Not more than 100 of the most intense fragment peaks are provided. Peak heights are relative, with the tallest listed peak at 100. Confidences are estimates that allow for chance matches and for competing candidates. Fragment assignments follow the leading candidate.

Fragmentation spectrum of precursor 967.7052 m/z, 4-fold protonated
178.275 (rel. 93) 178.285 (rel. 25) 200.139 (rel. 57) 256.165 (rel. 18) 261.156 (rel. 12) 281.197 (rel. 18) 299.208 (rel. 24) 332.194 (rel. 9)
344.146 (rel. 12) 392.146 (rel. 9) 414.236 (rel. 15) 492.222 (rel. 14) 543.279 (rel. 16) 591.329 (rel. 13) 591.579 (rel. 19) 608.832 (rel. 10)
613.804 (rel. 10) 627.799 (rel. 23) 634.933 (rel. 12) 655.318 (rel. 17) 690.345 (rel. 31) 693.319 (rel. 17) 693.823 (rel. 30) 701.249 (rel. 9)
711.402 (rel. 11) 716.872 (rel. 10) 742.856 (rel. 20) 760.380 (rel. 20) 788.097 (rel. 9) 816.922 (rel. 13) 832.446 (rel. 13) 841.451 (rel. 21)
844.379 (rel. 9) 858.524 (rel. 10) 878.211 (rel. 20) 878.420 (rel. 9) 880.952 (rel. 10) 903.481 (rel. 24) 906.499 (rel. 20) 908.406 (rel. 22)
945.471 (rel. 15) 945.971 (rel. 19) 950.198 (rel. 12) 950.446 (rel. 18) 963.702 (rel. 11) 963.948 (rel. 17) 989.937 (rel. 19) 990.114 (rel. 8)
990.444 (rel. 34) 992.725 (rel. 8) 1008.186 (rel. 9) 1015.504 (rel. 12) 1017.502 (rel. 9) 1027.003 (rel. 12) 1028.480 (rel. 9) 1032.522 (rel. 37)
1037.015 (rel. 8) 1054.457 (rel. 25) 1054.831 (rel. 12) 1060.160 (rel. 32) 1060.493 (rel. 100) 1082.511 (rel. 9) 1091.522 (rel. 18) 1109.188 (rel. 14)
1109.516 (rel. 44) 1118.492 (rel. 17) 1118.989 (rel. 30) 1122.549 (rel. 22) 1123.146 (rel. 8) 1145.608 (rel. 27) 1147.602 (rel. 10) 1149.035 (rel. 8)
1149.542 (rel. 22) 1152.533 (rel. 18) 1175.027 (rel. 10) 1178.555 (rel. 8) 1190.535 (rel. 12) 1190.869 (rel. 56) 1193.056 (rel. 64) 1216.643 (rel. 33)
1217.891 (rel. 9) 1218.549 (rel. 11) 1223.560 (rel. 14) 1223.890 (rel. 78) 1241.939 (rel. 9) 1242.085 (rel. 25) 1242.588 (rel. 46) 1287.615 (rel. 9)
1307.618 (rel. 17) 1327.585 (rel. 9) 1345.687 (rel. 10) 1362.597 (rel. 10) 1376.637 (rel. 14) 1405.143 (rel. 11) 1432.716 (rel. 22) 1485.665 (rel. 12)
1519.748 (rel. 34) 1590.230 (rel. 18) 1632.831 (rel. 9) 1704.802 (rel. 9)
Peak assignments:
y2 261.156
y3 332.194
y4 492.222
y7 832.446
y8 903.481
y9 1032.522
y10 1145.608
y11 1216.643
y11^2+ 608.832
y12 1345.687
y13 1432.716
y13^2+ 716.872
y14 1519.748
y14^2+ 760.380
y15 1632.831
y15^2+ 816.922
y16^2+ 880.952
y17^2+ 945.471
y18^2+ 1027.003
y19^2+ 1091.522
y20^2+ 1149.035
y22^2+ 1242.085
y23^2+ 1307.618
y26^3+ 990.114
y28^3+ 1060.160
y29^3+ 1109.188
y31^3+ 1190.535
y32^3+ 1223.560
b2 200.139
b3 299.208
b4 414.236
b5 543.279
b6 690.345
b11^2+ 627.799
b12^2+ 693.319
b13^2+ 742.856
b16^2+ 908.406
b17^2+ 989.937
b18^2+ 1054.457
b19^2+ 1118.492
b20^2+ 1175.027
b21^2+ 1218.549
y9-NH3 1015.504
y19-H2O^2+ 1082.511
b3-H2O 281.197
internal VDE 344.146
internal DEF 392.146
y17^2+ isotope 945.971
b17^2+ isotope 990.444
y28^3+ isotope 1060.493
y29^3+ isotope 1109.516
b19^2+ isotope 1118.989
y20^2+ isotope 1149.542
y22^2+ isotope 1242.588
Rank 1: AKVDEFPLC[Carbamidomethyl]GHMVSDEYEQLSSEALEAARIC[Carbamidomethyl]ANK
Estimated confidence: 0.99
Modifications: carbamidomethylation on C9 and carbamidomethylation on C31; Formula: C164H259N45O57S3; Mass error: +0.1 ppm; Neutral mass: 3866.792 Da; Residues the ladder does not order: A1-K2, P7-L8, C9-H11, A28-I30, N33-K34

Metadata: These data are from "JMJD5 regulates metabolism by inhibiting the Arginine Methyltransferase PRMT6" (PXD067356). The study covers Homo sapiens and Mus musculus. Experimental condition: genotype: JMJD5 wild type. enzyme=trypsin. Instrument used: Orbitrap Fusion Lumos. Fragmentation used: HCD.